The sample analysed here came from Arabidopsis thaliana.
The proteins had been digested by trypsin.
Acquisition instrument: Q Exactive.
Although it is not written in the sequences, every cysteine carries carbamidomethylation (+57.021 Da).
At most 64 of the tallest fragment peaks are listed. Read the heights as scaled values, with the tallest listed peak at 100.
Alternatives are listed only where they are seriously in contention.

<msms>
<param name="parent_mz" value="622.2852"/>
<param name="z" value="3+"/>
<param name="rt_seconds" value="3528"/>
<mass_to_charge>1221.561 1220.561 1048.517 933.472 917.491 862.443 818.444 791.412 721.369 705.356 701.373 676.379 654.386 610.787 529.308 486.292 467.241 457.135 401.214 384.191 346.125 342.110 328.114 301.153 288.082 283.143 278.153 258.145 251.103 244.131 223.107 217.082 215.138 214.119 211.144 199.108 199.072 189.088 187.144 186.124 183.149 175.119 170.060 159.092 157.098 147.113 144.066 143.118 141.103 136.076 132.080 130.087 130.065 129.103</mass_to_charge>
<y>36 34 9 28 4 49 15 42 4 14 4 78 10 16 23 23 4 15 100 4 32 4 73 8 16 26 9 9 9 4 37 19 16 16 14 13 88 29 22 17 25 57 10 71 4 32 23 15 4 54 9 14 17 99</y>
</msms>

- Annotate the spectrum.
  175.12 [y1 +R], 401.21 [y3 +PE], 529.31 [y4 +K], 676.38 [y5 +F], 791.41 [y6 +D], 862.44 [y7 +A], 933.47 [y8 +A], 467.24 [y8++], 1048.52 [y9 +D], 1220.56 [y11 +GD], 610.79 [y11++], 217.08 [b2 +DT], 346.13 [b3 +E], 384.19 [y3-NH3], 199.07 [b2-H2O], 328.11 [b3-H2O], 189.09 [a2], 288.08 [internal GDD], 159.09 [immonium W], 1221.56 [y11 M+1]

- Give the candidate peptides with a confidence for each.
    DTELWGDDAADFKPER	confident, 99%

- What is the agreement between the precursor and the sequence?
  Error in ppm: +3.3 (calculated m/z 622.2831).

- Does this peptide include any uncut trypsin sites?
  Zero missed sites.

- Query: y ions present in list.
  y1, y3, y4, y5, y6, y7, y8, y9 and y11.